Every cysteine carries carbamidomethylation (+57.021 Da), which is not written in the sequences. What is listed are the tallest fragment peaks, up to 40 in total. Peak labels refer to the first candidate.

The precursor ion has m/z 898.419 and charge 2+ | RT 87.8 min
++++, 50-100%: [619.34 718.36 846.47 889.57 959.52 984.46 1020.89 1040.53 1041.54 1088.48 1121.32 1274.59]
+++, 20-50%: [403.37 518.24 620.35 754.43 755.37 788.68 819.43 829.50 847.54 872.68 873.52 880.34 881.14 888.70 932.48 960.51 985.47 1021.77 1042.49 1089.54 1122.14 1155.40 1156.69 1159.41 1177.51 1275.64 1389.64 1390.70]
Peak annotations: 403.37 [y3 +IDR] | 518.24 [y4 +D] | 619.34 [y5 +T] | 718.36 [y6 +V] | 846.47 [y7 +Q] | 959.52 [y8 +I] | 1088.48 [y9 +E] | 1274.59 [y11 +GE] | 1389.64 [y12 +D] | 788.68 [y14 2+ +SV] | 1177.51 [b11] | 819.43 [b8-H2O] | 932.48 [b9-H2O] | 1159.41 [b11-H2O] | 889.57 [p-H2O 2+] | 620.35 [y5 iso1] | 847.54 [y7 iso1] | 960.51 [y8 iso1] | 1089.54 [y9 iso1] | 1275.64 [y11 iso1] | 1390.70 [y12 iso1]
Assignment: YGSVDGEEIQVTDIDR
Posterior probability: 99%
Mods: none | Chemical formula: C75H118N20O31 | Backbone bonds with an ion: 10 of 15 | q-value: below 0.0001 | Measured neutral mass: 1794.823 Da

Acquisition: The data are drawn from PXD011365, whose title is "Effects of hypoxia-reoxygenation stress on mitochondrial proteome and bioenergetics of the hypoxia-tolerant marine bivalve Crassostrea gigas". The sample was prepared from Magallana gigas. Recorded for this sample: material: gill mitochondria; extract: phosphoprotein-enriched mitochondrial proteins. Enzymatic digestion was performed using trypsin. The method of fragmentation was CID. Fragments were measured at unit resolution, so match them within 0.5 m/z.